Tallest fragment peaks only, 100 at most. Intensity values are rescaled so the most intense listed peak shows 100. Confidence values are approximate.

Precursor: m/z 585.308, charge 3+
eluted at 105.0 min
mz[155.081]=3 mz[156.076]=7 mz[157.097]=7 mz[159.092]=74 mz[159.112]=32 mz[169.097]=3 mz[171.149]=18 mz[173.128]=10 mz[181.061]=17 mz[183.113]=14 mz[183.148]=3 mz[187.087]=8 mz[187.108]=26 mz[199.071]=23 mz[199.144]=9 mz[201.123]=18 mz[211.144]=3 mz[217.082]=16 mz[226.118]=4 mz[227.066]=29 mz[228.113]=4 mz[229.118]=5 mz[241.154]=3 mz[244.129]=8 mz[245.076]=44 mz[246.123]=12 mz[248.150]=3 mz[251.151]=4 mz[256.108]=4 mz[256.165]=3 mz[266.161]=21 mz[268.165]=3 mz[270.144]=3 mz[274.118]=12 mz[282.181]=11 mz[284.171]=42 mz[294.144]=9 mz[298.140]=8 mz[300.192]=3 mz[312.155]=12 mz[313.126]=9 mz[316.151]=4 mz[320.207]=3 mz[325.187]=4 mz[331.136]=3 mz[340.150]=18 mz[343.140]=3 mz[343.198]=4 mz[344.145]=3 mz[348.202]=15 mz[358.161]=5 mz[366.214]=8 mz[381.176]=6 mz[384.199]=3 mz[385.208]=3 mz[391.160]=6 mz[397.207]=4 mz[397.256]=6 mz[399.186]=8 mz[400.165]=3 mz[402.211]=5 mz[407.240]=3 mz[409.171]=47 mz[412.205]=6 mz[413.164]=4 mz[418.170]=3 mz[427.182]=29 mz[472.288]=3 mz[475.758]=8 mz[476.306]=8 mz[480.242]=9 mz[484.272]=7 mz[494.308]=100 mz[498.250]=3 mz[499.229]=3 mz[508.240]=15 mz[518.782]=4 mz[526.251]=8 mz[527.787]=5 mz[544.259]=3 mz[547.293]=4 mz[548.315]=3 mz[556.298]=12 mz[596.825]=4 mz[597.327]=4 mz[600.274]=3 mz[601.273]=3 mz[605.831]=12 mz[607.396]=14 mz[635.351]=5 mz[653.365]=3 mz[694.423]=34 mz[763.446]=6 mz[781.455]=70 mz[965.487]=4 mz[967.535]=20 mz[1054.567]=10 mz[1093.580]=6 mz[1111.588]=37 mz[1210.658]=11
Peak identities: 157.097 int. VG, 159.092 imm. W, 159.112 int. SV-28, 169.097 int. SV-18, 171.149 int. VV-28, 173.128 int. LS-28, 183.113 int. LS-18, 183.148 int. LP-28, 187.108 int. SV, 199.144 int. VV, 201.123 int. LS, 211.144 int. LP, 217.082 a2, 226.118 int. VGS-18, 227.066 b2-18, 229.118 int. DL, 244.129 int. VGS, 245.076 b2, 246.123 int. SW-28, 251.151 int. LH, 256.108 int. SW-18, 256.165 int. VVG, 266.161 y2-18, 274.118 int. SW, 282.181 int. LSV-18, 284.171 y2, 298.140 int. DLS-18, 300.192 int. LSV, 316.151 int. DLS, 340.150 b3-18, 343.198 int. SVVG, 348.202 int. PLH, 358.161 b3, 385.208 int. SSLP, 397.256 y3, 418.170 int. GSWS, 427.182 b4-18, 475.758 y8-17^2+, 484.272 y8^2+, 494.308 y4, 518.782 y9-18^2+, 526.251 b5-18, 527.787 y9^2+, 544.259 b5, 547.293 y10-18^2+, 556.298 y10^2+, 596.825 y11-18^2+, 597.327 y11-18^2+ 13C, 605.831 y11^2+, 607.396 y5, 694.423 y6, 763.446 y7-18, 781.455 y7, 967.535 y8, 1054.567 y9, 1093.580 y10-18, 1111.588 y10, 1210.658 y11
Rank 1: EDLSVVGSWSSLPLHK
Reliability: 0.99
Alternative assignments: nothing close
Modifications: none
Formula: C79H124N20O25
Theoretical neutral mass: 1752.9046 Da
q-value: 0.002
Protein match: TRAP transporter, periplasmic protein (SPO1112, Q5LUE2)
Species: Ruegeria pomeroyi
Neutral mass: 1752.902 Da
Peptide ends: one end was not made by the enzyme

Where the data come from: Species in the dataset: Alteromonas macleodii and Ruegeria pomeroyi DSS-3. Recorded for this sample: strain: DSS-3; material: cells; medium: acetate. The proteins had been digested by trypsin. Run on Orbitrap Fusion.